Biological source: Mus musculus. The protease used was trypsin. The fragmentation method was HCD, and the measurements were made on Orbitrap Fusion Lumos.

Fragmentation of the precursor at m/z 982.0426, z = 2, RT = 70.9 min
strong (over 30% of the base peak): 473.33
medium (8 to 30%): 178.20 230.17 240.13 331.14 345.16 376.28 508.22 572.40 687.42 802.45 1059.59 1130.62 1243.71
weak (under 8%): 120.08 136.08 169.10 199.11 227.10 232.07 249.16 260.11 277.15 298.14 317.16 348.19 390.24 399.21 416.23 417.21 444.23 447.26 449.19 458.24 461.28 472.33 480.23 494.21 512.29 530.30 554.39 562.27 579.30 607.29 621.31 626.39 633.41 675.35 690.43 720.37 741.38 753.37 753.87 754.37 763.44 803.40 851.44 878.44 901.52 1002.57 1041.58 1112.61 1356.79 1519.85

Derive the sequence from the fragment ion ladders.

The precursor m/z of 982.0426 at charge 2+ translates to a neutral mass of 1962.071 Da.

Here is the y series, read from the C-terminus and starting from water plus a proton (19.018):
y1 376.28: +357.26 = K(+229.16)
y2 473.33: +97.05 = P
y3 572.40: +99.07 = V
y4 687.42: +115.02 = D
y5 802.45: +115.03 = D
y6 901.52: +99.07 = V
y7 1002.57: +101.05 = T
y8 1059.59: +57.02 = G
y9 1130.62: +71.03 = A
y10 1243.71: +113.09 = L/I
y11 1356.79: +113.08 = L/I
y12 1519.85: +163.06 = Y
How far from the last y ion to MH+? 443.23 = a gap, left open

b-ion ladder, read starting at the N-terminus, from a single proton (1.007):
b2 260.11: +259.10 = perhaps C(+57.02) + V, or M + Q (order unknown)
b3 331.14: +71.03 = A
b4 444.23: +113.09 = L/I
b5 607.29: +163.06 = Y
b6 720.37: +113.08 = L/I

Sequence with mass gaps: [259.10 Da]ALYLLAGTVDDVPK[+229.1629]. L = Leu or Ile.

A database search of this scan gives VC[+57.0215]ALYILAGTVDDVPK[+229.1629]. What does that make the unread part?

VC[+57.0215] weighs 259.099, for the gap of 259.10.
The peptide's calculated mass is 1962.070 Da.

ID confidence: very strong, 99%
Matched peaks:
- y2, 473.33
- y3, 572.40
- internal-C[+57.0215]AL, 345.16
- b3, 331.14
- y8, 1059.59
- y1, 376.28
- cleaved tag, 230.17
- internal-C[+57.0215]ALY, 508.22
- y9, 1130.62
- y5, 802.45
- y4, 687.42
- y10, 1243.71
- internal-ALY, 348.19
- b2, 260.11
- internal-LY, 277.15
- y6, 901.52
- b4, 444.23
- internal-C[+57.0215]A, 232.07
- immonium Y, 136.08
- y7, 1002.57
- b5, 607.29
- y11, 1356.79
- internal-LY-CO, 249.16
- internal-ALYI, 461.28
- a5, 579.30
- a4, 416.23
- internal-LYI, 390.24
- b6, 720.37
- y9-H2O, 1112.61
- y8-H2O, 1041.58
- y3-H2O, 554.39
- y8(2+), 530.30
- y12, 1519.85